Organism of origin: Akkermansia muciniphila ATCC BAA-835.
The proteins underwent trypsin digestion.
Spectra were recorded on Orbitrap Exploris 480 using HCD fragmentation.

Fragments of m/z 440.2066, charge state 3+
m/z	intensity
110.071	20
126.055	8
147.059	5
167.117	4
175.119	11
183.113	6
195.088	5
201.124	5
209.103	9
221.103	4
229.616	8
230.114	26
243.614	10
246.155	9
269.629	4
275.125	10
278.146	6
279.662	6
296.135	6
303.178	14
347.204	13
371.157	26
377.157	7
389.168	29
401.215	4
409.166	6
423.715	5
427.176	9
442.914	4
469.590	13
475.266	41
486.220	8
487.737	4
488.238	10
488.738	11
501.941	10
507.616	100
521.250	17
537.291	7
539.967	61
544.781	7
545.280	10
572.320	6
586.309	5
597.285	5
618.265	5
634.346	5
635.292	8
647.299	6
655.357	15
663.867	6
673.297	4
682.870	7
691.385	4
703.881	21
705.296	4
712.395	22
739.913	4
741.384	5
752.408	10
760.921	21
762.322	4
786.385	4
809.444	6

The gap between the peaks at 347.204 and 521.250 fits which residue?
A gap of 174.046 fits cysteine (C) with propionamide, residue mass 174.046.

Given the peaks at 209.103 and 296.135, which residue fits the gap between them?
Peak-to-peak difference 87.032; matches serine (S), residue mass 87.032.

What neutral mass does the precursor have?
1317.598 Da, found by subtracting 1.00728 from the m/z and multiplying the difference by 3.

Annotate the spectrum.
y1 at 175.12, y2 at 246.16, y3 at 347.20, y4 at 521.25, y5 at 635.29, b2 at 209.10, b3 at 296.14, b4 at 427.18, b6 at 597.29, y5-NH3 at 618.27, y6-NH3 at 705.30, y7-NH3 at 762.32, b4-H2O at 409.17, imm H at 110.07

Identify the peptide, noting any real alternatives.
1. AHSMLGSNC[+71.0371]TAR, high, 90%

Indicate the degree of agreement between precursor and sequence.
From the calculated m/z, 440.2045, an error of +4.7 ppm follows.